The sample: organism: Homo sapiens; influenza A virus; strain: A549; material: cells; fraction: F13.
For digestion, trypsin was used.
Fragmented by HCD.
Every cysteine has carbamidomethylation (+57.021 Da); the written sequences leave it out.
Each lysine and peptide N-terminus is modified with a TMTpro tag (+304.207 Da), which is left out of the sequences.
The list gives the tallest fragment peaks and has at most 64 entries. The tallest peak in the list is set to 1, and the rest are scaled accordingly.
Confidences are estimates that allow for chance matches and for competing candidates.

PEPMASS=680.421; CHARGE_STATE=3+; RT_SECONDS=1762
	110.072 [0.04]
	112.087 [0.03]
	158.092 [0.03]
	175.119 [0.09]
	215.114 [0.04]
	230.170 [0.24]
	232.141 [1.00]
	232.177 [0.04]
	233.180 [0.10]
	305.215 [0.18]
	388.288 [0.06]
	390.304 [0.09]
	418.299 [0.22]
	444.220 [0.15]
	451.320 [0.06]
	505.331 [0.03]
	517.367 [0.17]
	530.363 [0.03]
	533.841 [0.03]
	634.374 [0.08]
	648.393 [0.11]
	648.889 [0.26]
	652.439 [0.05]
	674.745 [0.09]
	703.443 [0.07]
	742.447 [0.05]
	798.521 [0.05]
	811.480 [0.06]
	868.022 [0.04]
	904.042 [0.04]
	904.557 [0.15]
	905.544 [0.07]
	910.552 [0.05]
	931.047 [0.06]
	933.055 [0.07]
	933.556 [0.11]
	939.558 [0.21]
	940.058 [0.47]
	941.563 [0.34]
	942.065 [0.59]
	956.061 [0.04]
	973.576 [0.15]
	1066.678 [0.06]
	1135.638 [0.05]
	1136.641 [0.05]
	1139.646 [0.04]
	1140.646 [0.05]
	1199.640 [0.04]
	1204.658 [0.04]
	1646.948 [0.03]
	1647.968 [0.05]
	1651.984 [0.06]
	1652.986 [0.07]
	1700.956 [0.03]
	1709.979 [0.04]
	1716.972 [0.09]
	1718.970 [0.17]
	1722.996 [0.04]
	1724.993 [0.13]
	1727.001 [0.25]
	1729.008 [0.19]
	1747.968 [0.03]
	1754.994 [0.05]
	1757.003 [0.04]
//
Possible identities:
* LSEKPKPN[Deamidated]GR [secure]
Mods: deamidation on N8 | Share of listed intensity explained: 36% | Bonds covered: 7 of 9 | Protein's organism: Homo sapiens
Annotation: 175.12 (y1), 232.14 (y2), 444.22 (y4), 973.58 (y6), 703.44 (y7^2), 811.48 (y9^2), 418.30 (b1), 505.33 (b2), 634.37 (b3), 1066.68 (b4), 533.84 (b4^2), 798.52 (b6^2), 904.56 (b8^2), 158.09 (y1-17), 215.11 (y2-17), 390.30 (a1), 674.75 (precursor-17^3), 742.45 (internal-PKPN[Deamidated]), 112.09 (Imm-R-17), 305.22 (whole tag)